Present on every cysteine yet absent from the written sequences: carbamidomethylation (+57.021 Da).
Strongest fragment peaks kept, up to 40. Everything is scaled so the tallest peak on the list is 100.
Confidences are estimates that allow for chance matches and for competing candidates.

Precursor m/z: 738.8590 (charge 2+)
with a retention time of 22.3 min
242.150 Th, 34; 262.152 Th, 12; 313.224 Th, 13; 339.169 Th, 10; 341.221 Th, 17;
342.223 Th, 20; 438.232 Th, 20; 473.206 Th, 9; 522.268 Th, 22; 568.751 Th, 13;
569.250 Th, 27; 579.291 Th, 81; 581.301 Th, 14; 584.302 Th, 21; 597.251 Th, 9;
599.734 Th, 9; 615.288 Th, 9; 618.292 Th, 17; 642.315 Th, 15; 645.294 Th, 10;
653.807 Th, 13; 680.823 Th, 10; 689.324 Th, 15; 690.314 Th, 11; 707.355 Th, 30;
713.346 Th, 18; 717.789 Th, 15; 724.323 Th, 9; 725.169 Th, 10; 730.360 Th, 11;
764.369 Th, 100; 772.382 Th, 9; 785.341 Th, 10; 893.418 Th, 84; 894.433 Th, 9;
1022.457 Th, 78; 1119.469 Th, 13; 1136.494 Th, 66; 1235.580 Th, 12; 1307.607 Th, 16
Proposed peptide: VAAVNEEGQGPYSR, 99%
Molecular formula: C62H97N19O23 | Calculated monoisotopic mass: 1475.7005 Da | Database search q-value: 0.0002 | Order not fixed by the main ion series: P11-Y12, S13-R14
Annotation: [(262.15, "y2+"), (522.27, "y4+"), (579.29, "y5+"), (707.36, "y6+"), (764.37, "y7+"), (893.42, "y8+"), (1022.46, "y9+"), (1136.49, "y10+"), (568.75, "y10++"), (1235.58, "y11+"), (618.29, "y11++"), (653.81, "y12++"), (689.32, "y13++"), (242.15, "b3+"), (341.22, "b4+"), (584.30, "b6+"), (713.35, "b7+"), (690.31, "y6-NH3+"), (1119.47, "y10-NH3+"), (645.29, "y12-NH3++"), (680.82, "y13-NH3++"), (438.23, "b5-NH3+"), (313.22, "a4+")]

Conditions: Sample source (organism): Adineta vaga. Sample conditions: material: whole animal soluble protein extract. Cleaved with trypsin. The mass spectrometer used for acquisition was timsTOF Pro.